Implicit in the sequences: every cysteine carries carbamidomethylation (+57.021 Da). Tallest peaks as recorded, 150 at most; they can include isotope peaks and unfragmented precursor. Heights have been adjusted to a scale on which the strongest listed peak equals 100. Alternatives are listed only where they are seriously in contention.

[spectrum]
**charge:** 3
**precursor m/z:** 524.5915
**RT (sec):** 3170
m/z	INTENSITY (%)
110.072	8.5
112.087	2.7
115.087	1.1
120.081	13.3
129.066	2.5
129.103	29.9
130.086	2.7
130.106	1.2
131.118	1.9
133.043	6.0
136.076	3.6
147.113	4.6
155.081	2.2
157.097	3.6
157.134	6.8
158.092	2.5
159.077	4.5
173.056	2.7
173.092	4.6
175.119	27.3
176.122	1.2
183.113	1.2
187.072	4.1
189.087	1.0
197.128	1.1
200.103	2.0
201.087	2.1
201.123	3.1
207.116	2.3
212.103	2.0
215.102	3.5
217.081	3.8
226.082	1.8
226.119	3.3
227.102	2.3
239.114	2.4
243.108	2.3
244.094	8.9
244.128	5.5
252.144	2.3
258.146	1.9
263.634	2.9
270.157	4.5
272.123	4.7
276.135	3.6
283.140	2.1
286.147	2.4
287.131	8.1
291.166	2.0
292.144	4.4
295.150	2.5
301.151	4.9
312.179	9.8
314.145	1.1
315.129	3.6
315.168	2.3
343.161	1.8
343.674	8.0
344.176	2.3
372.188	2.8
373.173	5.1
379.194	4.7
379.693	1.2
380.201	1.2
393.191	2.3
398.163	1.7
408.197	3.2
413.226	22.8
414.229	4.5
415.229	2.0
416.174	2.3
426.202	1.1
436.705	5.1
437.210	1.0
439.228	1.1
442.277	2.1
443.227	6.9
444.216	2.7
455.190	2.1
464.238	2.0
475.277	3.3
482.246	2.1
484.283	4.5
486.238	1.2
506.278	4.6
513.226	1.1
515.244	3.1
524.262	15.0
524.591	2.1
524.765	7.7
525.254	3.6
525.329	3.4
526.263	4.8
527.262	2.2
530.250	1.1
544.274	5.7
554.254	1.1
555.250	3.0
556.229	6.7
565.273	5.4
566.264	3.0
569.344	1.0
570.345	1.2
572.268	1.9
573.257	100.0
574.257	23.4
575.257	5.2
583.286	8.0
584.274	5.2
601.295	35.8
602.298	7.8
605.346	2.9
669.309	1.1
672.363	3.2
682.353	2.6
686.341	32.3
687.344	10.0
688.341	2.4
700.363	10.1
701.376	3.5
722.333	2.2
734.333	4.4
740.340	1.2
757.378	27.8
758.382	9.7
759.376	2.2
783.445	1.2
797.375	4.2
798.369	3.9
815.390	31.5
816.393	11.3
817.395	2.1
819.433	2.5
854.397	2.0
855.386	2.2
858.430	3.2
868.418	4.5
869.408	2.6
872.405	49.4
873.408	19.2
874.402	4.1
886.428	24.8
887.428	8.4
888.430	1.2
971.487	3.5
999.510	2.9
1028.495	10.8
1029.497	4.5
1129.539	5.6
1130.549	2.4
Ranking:
- KDGAATGVDAICTHR, 99%
Formula: C63H106N22O23S
Mass error: +0.3 ppm
Share of listed intensity explained: 81%
Cleavages seen: 14 of 14
From protein: Mucin-16 (MUC16, Q8WXI7)
Order not shown by the fragments: none
Peaks accounted for: y4 = 573.257; y7 = 872.405; b7 = 601.295; y5 = 686.341; b9 = 815.390; int. GV-CO = 129.103; y6 = 757.378; y1 = 175.119; b10 = 886.428; y4 isotope = 574.257; y3 = 413.226; y7 isotope = 873.408; b9 isotope = 816.393; y9 = 1028.495; b8 = 700.363; y5 isotope = 687.344; y2 = 312.179; y6 isotope = 758.382; int. DGA = 244.094; imm. H = 110.072; b10 isotope = 887.428; y4²⁺ = 287.131; b7-H2O = 583.286; y5²⁺ = 343.674; b7 isotope = 602.298; b5 = 443.227; y4-NH3 = 556.229; imm. C(cam) = 133.043; b6 = 544.274; y10 = 1129.539; b2 = 244.128; y10²⁺ = 565.273; y4 2nd isotope = 575.257; b7-NH3 = 584.274; int. TGVD = 373.173; y7²⁺ = 436.705; b3 = 301.151; b6-H2O = 526.263; y6²⁺ = 379.194; int. GVD = 272.123; int. AT = 173.092; y3 isotope = 414.229; b10-H2O = 868.418; y9 isotope = 1029.497; int. TG = 159.077; b7-H2O²⁺ = 292.144; b9-H2O = 797.375; int. DA = 187.072; int. GV = 157.097; int. DGAA = 315.129; int. VD = 215.102; b2-H2O = 226.119; a10 = 858.430; b9²⁺ = 408.197; a8 = 672.363; y4-H2O = 555.250; b11 = 999.510; b6-H2O²⁺ = 263.634; b4 = 372.188; imm. R-NH3 = 112.087; int. DG = 173.056; b10-NH3 = 869.408; b8-H2O = 682.353; y1-NH3 = 158.092; int. GA = 129.066; y2-NH3 = 295.150; y10 isotope = 1130.549; y5 2nd isotope = 688.341; int. TH = 239.114; y5²⁺ isotope = 344.176; b2-NH3 = 227.102; y3²⁺ = 207.116; b6-H2O isotope = 527.262; y14²⁺ = 722.333; y7-NH3 = 855.386; int. AT-H2O = 155.081; b3-H2O = 283.140; b9 2nd isotope = 817.395; prec³⁺ = 524.591; int. GAA = 200.103; a5 = 415.229; y7-H2O = 854.397; int. TGV = 258.146; int. GVDA = 343.161; b10 2nd isotope = 888.430; y6²⁺ isotope = 379.693; y1 isotope = 176.122; int. GV-CO isotope = 130.106; y8²⁺ = 486.238; b5-NH3 = 426.202; y5-NH3 = 669.309; y7²⁺ isotope = 437.210

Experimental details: Species: Homo sapiens. Conditions of this sample: material: high-grade serous ovarian tumour tissue; clinical group: high-grade serous ovarian cancer. The method of fragmentation was HCD.